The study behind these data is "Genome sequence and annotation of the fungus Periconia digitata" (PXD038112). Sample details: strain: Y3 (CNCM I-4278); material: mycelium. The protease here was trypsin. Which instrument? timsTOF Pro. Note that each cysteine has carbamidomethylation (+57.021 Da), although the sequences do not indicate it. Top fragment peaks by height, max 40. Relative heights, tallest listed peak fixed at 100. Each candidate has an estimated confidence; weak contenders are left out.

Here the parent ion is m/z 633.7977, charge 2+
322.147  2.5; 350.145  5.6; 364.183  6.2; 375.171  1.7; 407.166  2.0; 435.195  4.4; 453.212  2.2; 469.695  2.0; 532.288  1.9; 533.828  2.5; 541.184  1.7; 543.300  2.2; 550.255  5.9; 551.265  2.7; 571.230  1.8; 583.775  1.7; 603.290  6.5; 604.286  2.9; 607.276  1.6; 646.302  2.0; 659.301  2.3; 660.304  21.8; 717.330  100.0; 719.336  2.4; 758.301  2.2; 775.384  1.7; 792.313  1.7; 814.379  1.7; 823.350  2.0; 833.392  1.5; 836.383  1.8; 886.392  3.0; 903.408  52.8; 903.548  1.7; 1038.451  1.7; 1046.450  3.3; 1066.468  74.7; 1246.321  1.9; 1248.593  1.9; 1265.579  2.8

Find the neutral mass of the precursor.
First m/z − 1.00728, then × 2: 1265.581 Da.

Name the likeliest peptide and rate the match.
{"TVYWGGPACQK": "99%"}

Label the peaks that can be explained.
ion	m/z
y3	435.195
y5	603.290
y6	660.304
y7	717.330
y8	903.408
y9	1066.468
b3	364.183
b4	550.255
b5	607.276
y6-NH3 2+	322.147
y8-NH3	886.392
b6-H2O	646.302
b8-H2O	814.379
internal YW	350.145
internal YWG	407.166